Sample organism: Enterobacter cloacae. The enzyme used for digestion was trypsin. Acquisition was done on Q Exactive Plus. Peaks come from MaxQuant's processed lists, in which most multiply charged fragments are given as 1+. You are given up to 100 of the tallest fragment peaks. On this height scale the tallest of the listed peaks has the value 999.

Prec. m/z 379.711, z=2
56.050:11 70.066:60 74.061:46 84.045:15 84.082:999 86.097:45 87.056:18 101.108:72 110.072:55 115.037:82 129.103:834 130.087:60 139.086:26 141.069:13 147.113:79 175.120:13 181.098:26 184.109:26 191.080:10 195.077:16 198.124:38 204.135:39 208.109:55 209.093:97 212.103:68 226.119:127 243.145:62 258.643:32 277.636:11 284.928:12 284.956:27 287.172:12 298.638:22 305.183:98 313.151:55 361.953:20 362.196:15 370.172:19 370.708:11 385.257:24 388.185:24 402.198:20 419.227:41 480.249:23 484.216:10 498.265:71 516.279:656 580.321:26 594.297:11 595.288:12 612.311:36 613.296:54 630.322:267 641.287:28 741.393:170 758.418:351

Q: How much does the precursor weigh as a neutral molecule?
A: 757.407 Da, from (m/z − 1.00728) × 2.

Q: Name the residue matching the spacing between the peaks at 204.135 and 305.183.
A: The gap is 101.048, which matches threonine (T), residue mass 101.048.

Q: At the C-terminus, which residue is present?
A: That is lysine (K).

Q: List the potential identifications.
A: KNPNTGK
Probability correct: 0.99
Next best: -

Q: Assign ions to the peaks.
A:
mz,ion
70.07,immonium P
74.06,immonium T
84.08,immonium K-NH3
87.06,immonium N
101.11,a1
129.10,y1-H2O
130.09,y1-NH3
147.11,y1
204.14,y2
226.12,b2-NH3
243.15,b2
258.64,y5^2+
287.17,y3-H2O
305.18,y3
313.15,PNT internal
370.17,PNTG internal
370.71,precursor-H2O^2+
402.20,y4-NH3
419.23,y4
498.27,y5-H2O
516.28,y5
594.30,b6-H2O
595.29,b6-NH3
612.31,b6
613.30,y6-NH3
630.32,y6
758.42,precursor

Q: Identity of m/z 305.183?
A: It is y3 at m/z 305.183: the last 3 residues (TGK), charge 1+.

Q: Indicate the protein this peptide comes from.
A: Isocitrate dehydrogenase [NADP] (WP5S18C02_19170, A0A6S5JJM7), residues 267 to 273; it is shared, with other genes numbering 7.

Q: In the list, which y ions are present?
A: y1, y2, y3, y4, y5 and y6.